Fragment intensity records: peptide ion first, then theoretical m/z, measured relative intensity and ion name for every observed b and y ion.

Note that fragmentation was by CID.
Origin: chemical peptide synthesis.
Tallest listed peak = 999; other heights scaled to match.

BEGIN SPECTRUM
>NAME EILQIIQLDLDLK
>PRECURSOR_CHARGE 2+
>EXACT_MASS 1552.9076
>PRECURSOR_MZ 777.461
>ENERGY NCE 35
m/e & Relative intensity & annotation \\
243.134 & 56 & b2 \\
260.197 & 71 & y2 \\
356.218 & 61 & b3 \\
375.224 & 142 & y3 \\
479.284 & 7 & y8²⁺ \\
484.277 & 126 & b4 \\
488.308 & 130 & y4 \\
597.361 & 290 & b5 \\
599.856 & 54 & y10²⁺ \\
603.335 & 397 & y5 \\
656.398 & 331 & y11²⁺ \\
710.445 & 198 & b6 \\
712.940 & 34 & y12²⁺ \\
716.419 & 345 & y6 \\
838.503 & 115 & b7 \\
844.477 & 604 & y7 \\
951.587 & 181 & b8 \\
957.562 & 999 & y8 \\
1066.614 & 98 & b9 \\
1070.646 & 502 & y9 \\
1179.698 & 123 & b10 \\
1198.704 & 239 & y10 \\
1294.725 & 84 & b11 \\
1311.788 & 132 & y11 \\
1407.809 & 85 & b12 \\
1424.872 & 3 & y12 \\
END SPECTRUM

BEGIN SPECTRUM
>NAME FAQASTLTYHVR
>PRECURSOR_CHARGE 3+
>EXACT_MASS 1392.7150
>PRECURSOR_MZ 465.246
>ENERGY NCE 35
m/e & Relative intensity & annotation \\
175.119 & 8 & y1 \\
219.113 & 146 & b2 \\
274.187 & 9 & y2 \\
287.658 & 7 & y4²⁺ \\
338.182 & 30 & y5²⁺ \\
347.171 & 59 & b3 \\
394.724 & 23 & y6²⁺ \\
411.246 & 29 & y3 \\
418.208 & 31 & b4 \\
445.248 & 40 & y7²⁺ \\
488.764 & 160 & y8²⁺ \\
505.241 & 4 & b5 \\
524.283 & 496 & y9²⁺ \\
560.775 & 6 & b10²⁺ \\
574.310 & 20 & y4 \\
588.312 & 999 & y10²⁺ \\
606.288 & 12 & b6 \\
610.309 & 2 & b11²⁺ \\
623.831 & 234 & y11²⁺ \\
675.357 & 27 & y5 \\
719.372 & 3 & b7 \\
788.441 & 4 & y6 \\
820.420 & 3 & b8 \\
889.489 & 3 & y7 \\
976.521 & 5 & y8 \\
983.483 & 1 & b9 \\
1047.558 & 1 & y9 \\
END SPECTRUM

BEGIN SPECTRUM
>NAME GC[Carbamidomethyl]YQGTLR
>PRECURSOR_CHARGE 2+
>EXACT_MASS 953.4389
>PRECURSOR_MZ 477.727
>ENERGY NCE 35
m/e & Relative intensity & annotation \\
175.119 & 56 & y1 \\
218.059 & 371 & b2 \\
223.640 & 1 & y4²⁺ \\
288.203 & 99 & y2 \\
369.201 & 90 & y6²⁺ \\
381.123 & 179 & b3 \\
389.251 & 62 & y3 \\
446.272 & 543 & y4 \\
449.216 & 69 & y7²⁺ \\
509.181 & 135 & b4 \\
566.203 & 27 & b5 \\
574.331 & 393 & y5 \\
667.250 & 30 & b6 \\
737.394 & 999 & y6 \\
780.334 & 57 & b7 \\
END SPECTRUM

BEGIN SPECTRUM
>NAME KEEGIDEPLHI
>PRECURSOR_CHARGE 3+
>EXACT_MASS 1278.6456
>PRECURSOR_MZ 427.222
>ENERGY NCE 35
m/e & Relative intensity & annotation \\
132.102 & 51 & y1 \\
194.097 & 1 & b3²⁺ \\
240.152 & 444 & y4²⁺ \\
258.145 & 19 & b2 \\
269.161 & 64 & y2 \\
279.150 & 100 & b5²⁺ \\
304.674 & 73 & y5²⁺ \\
336.664 & 281 & b6²⁺ \\
362.187 & 742 & y6²⁺ \\
382.245 & 120 & y3 \\
387.187 & 259 & b3 \\
401.185 & 526 & b7²⁺ \\
418.729 & 74 & y7²⁺ \\
444.209 & 217 & b4 \\
447.240 & 17 & y8²⁺ \\
449.711 & 27 & b8²⁺ \\
479.298 & 999 & y4 \\
506.253 & 24 & b9²⁺ \\
511.761 & 13 & y9²⁺ \\
557.293 & 655 & b5 \\
574.783 & 94 & b10²⁺ \\
576.283 & 20 & y10²⁺ \\
608.340 & 176 & y5 \\
672.320 & 184 & b6 \\
723.367 & 258 & y6 \\
801.362 & 150 & b7 \\
836.451 & 1 & y7 \\
898.415 & 1 & b8 \\
1011.499 & 1 & b9 \\
1022.515 & 1 & y9 \\
END SPECTRUM

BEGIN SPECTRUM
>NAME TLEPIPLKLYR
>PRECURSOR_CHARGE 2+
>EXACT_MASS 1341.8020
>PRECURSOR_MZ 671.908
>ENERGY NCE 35
m/e & Relative intensity & annotation \\
215.139 & 92 & b2 \\
338.182 & 22 & y2 \\
344.182 & 72 & b3 \\
395.253 & 289 & y6²⁺ \\
441.234 & 30 & b4 \\
451.266 & 58 & y3 \\
451.795 & 58 & y7²⁺ \\
500.321 & 684 & y8²⁺ \\
503.321 & 10 & b9²⁺ \\
554.318 & 72 & b5 \\
564.842 & 343 & y9²⁺ \\
579.361 & 67 & y4 \\
621.384 & 50 & y10²⁺ \\
651.371 & 11 & b6 \\
692.445 & 23 & y5 \\
764.455 & 16 & b7 \\
789.498 & 811 & y6 \\
892.550 & 10 & b8 \\
902.582 & 46 & y7 \\
999.635 & 999 & y8 \\
1005.634 & 17 & b9 \\
1128.678 & 170 & y9 \\
1168.698 & 34 & b10 \\
1241.762 & 3 & y10 \\
END SPECTRUM

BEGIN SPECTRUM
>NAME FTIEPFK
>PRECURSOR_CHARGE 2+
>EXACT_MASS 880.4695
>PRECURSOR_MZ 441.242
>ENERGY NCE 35
m/e & Relative intensity & annotation \\
147.113 & 8 & y1 \\
249.123 & 356 & b2 \\
294.181 & 5 & y2 \\
317.184 & 18 & y5²⁺ \\
362.207 & 4 & b3 \\
367.708 & 8 & y6²⁺ \\
391.234 & 108 & y3 \\
491.250 & 50 & b4 \\
520.277 & 142 & y4 \\
588.303 & 2 & b5 \\
633.361 & 999 & y5 \\
734.408 & 137 & y6 \\
735.371 & 47 & b6 \\
END SPECTRUM

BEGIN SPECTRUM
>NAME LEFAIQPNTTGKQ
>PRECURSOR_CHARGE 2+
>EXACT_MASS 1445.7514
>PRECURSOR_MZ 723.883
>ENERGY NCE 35
m/e & Relative intensity & annotation \\
243.134 & 63 & b2 \\
275.171 & 16 & y2 \\
324.669 & 1 & y6²⁺ \\
332.193 & 86 & y3 \\
373.196 & 3 & y7²⁺ \\
390.202 & 100 & b3 \\
433.241 & 113 & y4 \\
437.225 & 4 & y8²⁺ \\
461.239 & 240 & b4 \\
529.285 & 55 & y10²⁺ \\
534.288 & 79 & y5 \\
574.324 & 321 & b5 \\
648.331 & 20 & y6 \\
650.848 & 13 & b12²⁺ \\
667.341 & 17 & y12²⁺ \\
702.382 & 378 & b6 \\
745.384 & 999 & y7 \\
799.435 & 10 & b7 \\
873.442 & 447 & y8 \\
913.478 & 53 & b8 \\
986.527 & 246 & y9 \\
1014.525 & 66 & b9 \\
1057.564 & 146 & y10 \\
1115.573 & 81 & b10 \\
1172.595 & 28 & b11 \\
1204.632 & 95 & y11 \\
1300.690 & 120 & b12 \\
1333.675 & 1 & y12 \\
END SPECTRUM

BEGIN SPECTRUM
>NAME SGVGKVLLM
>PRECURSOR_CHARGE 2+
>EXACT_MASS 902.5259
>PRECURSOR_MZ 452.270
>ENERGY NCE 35
m/e & Relative intensity & annotation \\
145.061 & 17 & b2 \\
150.058 & 289 & y1 \\
215.126 & 29 & b5²⁺ \\
244.129 & 179 & b3 \\
263.142 & 277 & y2 \\
264.661 & 1 & b6²⁺ \\
301.151 & 18 & b4 \\
302.199 & 3 & y5²⁺ \\
321.203 & 4 & b7²⁺ \\
330.709 & 1 & y6²⁺ \\
376.226 & 30 & y3 \\
377.745 & 194 & b8²⁺ \\
380.243 & 349 & y7²⁺ \\
408.754 & 20 & y8²⁺ \\
429.246 & 90 & b5 \\
475.295 & 31 & y4 \\
528.314 & 49 & b6 \\
603.390 & 47 & y5 \\
641.398 & 374 & b7 \\
660.411 & 698 & y6 \\
754.482 & 999 & b8 \\
759.480 & 82 & y7 \\
816.501 & 6 & y8 \\
END SPECTRUM

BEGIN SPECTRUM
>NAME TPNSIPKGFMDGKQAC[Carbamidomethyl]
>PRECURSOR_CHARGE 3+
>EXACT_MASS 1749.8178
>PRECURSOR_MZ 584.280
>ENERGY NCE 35
m/e & Relative intensity & annotation \\
179.048 & 67 & y1 \\
199.108 & 54 & b2 \\
250.086 & 26 & y2 \\
282.134 & 11 & y5²⁺ \\
313.151 & 18 & b3 \\
378.144 & 14 & y3 \\
398.222 & 33 & b8²⁺ \\
400.183 & 60 & b4 \\
405.168 & 33 & y7²⁺ \\
471.756 & 49 & b9²⁺ \\
506.239 & 55 & y4 \\
507.213 & 109 & y9²⁺ \\
513.267 & 264 & b5 \\
537.276 & 68 & b10²⁺ \\
563.261 & 388 & y5 \\
571.260 & 161 & y10²⁺ \\
594.790 & 53 & b11²⁺ \\
610.320 & 15 & b6 \\
619.786 & 999 & y11²⁺ \\
623.300 & 16 & b12²⁺ \\
676.328 & 277 & y12²⁺ \\
678.288 & 200 & y6 \\
719.844 & 213 & y13²⁺ \\
738.414 & 36 & b7 \\
751.377 & 59 & b14²⁺ \\
776.866 & 754 & y14²⁺ \\
786.896 & 190 & b15²⁺ \\
795.436 & 21 & b8 \\
809.328 & 93 & y7 \\
825.392 & 61 & y15²⁺ \\
942.504 & 19 & b9 \\
956.396 & 20 & y8 \\
1013.418 & 26 & y9 \\
1073.545 & 7 & b10 \\
1188.572 & 4 & b11 \\
1238.566 & 18 & y11 \\
END SPECTRUM

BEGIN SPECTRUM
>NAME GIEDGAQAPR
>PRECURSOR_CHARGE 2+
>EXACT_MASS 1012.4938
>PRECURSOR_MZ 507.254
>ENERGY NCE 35
m/e & Relative intensity & annotation \\
171.113 & 118 & b2 \\
175.119 & 19 & y1 \\
272.172 & 214 & y2 \\
300.155 & 68 & b3 \\
300.167 & 68 & y6²⁺ \\
343.209 & 250 & y3 \\
357.680 & 14 & y7²⁺ \\
415.182 & 34 & b4 \\
422.201 & 999 & y8²⁺ \\
471.267 & 166 & y4 \\
472.204 & 92 & b5 \\
478.743 & 74 & y9²⁺ \\
542.305 & 103 & y5 \\
543.241 & 72 & b6 \\
599.326 & 42 & y6 \\
671.299 & 115 & b7 \\
714.353 & 493 & y7 \\
742.337 & 98 & b8 \\
839.389 & 14 & b9 \\
843.396 & 210 & y8 \\
END SPECTRUM

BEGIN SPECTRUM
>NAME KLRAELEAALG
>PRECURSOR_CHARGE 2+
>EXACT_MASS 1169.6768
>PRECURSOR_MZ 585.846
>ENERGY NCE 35
m/e & Relative intensity & annotation \\
189.123 & 16 & y2 \\
242.186 & 13 & b2 \\
260.160 & 14 & y3 \\
331.198 & 8 & y4 \\
356.229 & 13 & b6²⁺ \\
398.287 & 24 & b3 \\
420.751 & 8 & b7²⁺ \\
456.269 & 74 & b8²⁺ \\
460.240 & 13 & y5 \\
465.256 & 12 & y9²⁺ \\
469.325 & 30 & b4 \\
491.788 & 443 & b9²⁺ \\
548.330 & 999 & b10²⁺ \\
573.324 & 12 & y6 \\
598.367 & 14 & b5 \\
702.367 & 4 & y7 \\
711.451 & 24 & b6 \\
773.404 & 4 & y8 \\
840.494 & 35 & b7 \\
911.531 & 33 & b8 \\
929.505 & 20 & y9 \\
982.568 & 71 & b9 \\
1042.589 & 19 & y10 \\
END SPECTRUM

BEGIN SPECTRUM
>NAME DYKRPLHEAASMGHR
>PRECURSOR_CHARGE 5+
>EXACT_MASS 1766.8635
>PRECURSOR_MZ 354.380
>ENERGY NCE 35
m/e & Relative intensity & annotation \\
123.738 & 1 & y3³⁺ \\
156.593 & 140 & y2²⁺ \\
167.418 & 27 & y4³⁺ \\
175.119 & 284 & y1 \\
185.103 & 130 & y3²⁺ \\
188.436 & 16 & b4³⁺ \\
196.429 & 13 & y5³⁺ \\
204.100 & 10 & b3²⁺ \\
220.108 & 61 & y6³⁺ \\
243.787 & 61 & y7³⁺ \\
250.624 & 136 & y4²⁺ \\
258.482 & 31 & b6³⁺ \\
279.098 & 77 & b2 \\
282.150 & 162 & b4²⁺ \\
286.801 & 73 & y8³⁺ \\
294.140 & 513 & y5²⁺ \\
312.178 & 338 & y2 \\
329.658 & 819 & y6²⁺ \\
330.677 & 98 & b5²⁺ \\
347.182 & 236 & b8³⁺ \\
365.177 & 293 & y7²⁺ \\
369.199 & 999 & y3 \\
370.182 & 135 & y10³⁺ \\
370.861 & 319 & b9³⁺ \\
387.219 & 105 & b6²⁺ \\
394.540 & 196 & b10³⁺ \\
402.533 & 445 & y11³⁺ \\
407.193 & 82 & b3 \\
423.551 & 437 & b11³⁺ \\
429.698 & 281 & y8²⁺ \\
454.567 & 89 & y12³⁺ \\
455.748 & 803 & b7²⁺ \\
467.231 & 63 & b12³⁺ \\
486.238 & 59 & b13³⁺ \\
497.265 & 157 & y13³⁺ \\
498.227 & 83 & y9²⁺ \\
500.240 & 182 & y4 \\
520.270 & 104 & b8²⁺ \\
554.769 & 24 & y10²⁺ \\
555.788 & 65 & b9²⁺ \\
563.294 & 14 & b4 \\
587.272 & 96 & y5 \\
591.307 & 104 & b10²⁺ \\
603.296 & 7 & y11²⁺ \\
634.823 & 289 & b11²⁺ \\
658.309 & 32 & y6 \\
660.346 & 6 & b5 \\
681.346 & 1 & y12²⁺ \\
700.343 & 4 & b12²⁺ \\
729.346 & 9 & y7 \\
745.394 & 1 & y13²⁺ \\
773.430 & 1 & b6 \\
END SPECTRUM